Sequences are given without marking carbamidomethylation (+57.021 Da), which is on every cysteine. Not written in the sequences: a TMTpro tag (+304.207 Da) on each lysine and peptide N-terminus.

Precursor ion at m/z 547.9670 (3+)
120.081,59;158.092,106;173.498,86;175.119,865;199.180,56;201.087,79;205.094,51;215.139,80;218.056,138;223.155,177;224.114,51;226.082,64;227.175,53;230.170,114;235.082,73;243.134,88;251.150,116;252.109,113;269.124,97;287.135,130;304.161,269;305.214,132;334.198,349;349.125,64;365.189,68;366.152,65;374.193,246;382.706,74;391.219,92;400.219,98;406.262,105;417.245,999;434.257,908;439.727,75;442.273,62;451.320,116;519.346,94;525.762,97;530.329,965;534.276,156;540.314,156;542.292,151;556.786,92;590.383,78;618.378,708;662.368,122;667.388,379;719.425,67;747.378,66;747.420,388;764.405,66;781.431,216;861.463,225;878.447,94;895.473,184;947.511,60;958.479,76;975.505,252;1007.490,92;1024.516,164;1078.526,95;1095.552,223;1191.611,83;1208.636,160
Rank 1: ELAENNHILER
Confidence: near certain, 99%
Modified residues: only the fixed ones; Theoretical neutral mass: 1640.8807 Da; Precursor error: -0.9 ppm; Share of listed intensity explained: 84%; Cleavages seen: 10 of 10; Source protein: Serine/threonine-protein kinase TBK1 (Tbk1, D4A7D3); Order taken from the database: none
Annotation:
120.081,59 <?>;158.092,106 <y(1)-NH3>;173.498,86 <?>;175.119,865 <y(1)>;199.180,56 <int IL-CO>;201.087,79 <int AE>;205.094,51 <?>;215.139,80 <int LE-CO>;218.056,138 <?>;223.155,177 <int HI-CO>;224.114,51 <int NH-CO>;226.082,64 <?>;227.175,53 <int IL>;230.170,114 <?>;235.082,73 <?>;243.134,88 <int LE>;251.150,116 <int HI>;252.109,113 <int NH>;269.124,97 <?>;287.135,130 <y(2)-NH3>;304.161,269 <y(2)>;305.214,132 <intact tag>;334.198,349 <y(5)^2>;349.125,64 <?>;365.189,68 <?>;366.152,65 <int NNH>;374.193,246 <?>;382.706,74 <y(6)-NH3^2>;391.219,92 <y(6)^2>;400.219,98 <y(3)-NH3>;406.262,105 <a(1)>;417.245,999 <y(3)>;434.257,908 <b(1)>;439.727,75 <y(7)-NH3^2>;442.273,62 <?>;451.320,116 <?>;519.346,94 <a(2)>;525.762,97 <?>;530.329,965 <y(4)>;534.276,156 <?>;540.314,156 <?>;542.292,151 <prec-NH3^3>;556.786,92 <b(7)^2>;590.383,78 <a(3)>;618.378,708 <b(3)>;662.368,122 <?>;667.388,379 <y(5)>;719.425,67 <a(4)>;747.378,66 <?>;747.420,388 <b(4)>;764.405,66 <y(6)-NH3>;781.431,216 <y(6)>;861.463,225 <b(5)>;878.447,94 <y(7)-NH3>;895.473,184 <y(7)>;947.511,60 <a(6)>;958.479,76 <b(6)-NH3>;975.505,252 <b(6)>;1007.490,92 <y(8)-NH3>;1024.516,164 <y(8)>;1078.526,95 <y(9)-NH3>;1095.552,223 <y(9)>;1191.611,83 <y(10)-NH3>;1208.636,160 <y(10)>

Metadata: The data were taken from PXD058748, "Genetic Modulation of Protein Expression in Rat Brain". Sample organism: Rattus norvegicus. Experimental condition: material: whole brain. enzyme=trypsin. Acquisition details: instrument Orbitrap Fusion, fragmentation HCD.